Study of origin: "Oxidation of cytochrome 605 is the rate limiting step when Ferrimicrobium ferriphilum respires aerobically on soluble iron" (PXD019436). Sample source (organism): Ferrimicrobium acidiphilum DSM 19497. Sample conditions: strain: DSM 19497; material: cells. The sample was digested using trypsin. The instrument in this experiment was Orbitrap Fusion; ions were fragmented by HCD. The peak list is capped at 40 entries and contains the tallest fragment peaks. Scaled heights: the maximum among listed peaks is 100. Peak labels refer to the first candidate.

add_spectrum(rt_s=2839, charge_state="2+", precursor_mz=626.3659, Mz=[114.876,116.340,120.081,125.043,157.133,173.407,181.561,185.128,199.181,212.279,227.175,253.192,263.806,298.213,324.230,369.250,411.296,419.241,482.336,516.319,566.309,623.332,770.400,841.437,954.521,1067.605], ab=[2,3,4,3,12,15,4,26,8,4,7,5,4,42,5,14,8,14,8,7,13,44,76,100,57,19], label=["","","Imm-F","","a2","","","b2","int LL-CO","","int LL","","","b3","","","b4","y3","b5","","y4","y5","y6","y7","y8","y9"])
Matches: {"ALLLAFGFPFR": "99%"}
Formula: C64H94N14O12
Monoisotopic mass: 1250.7176 Da
Cleavages seen: 7 of 10
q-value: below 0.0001
From protein: Large ribosomal subunit protein uL5 (rplE, A0A0D8FXN9)
Species: Ferrimicrobium acidiphilum
Stretches of unproven order: A1-L2, P9-R11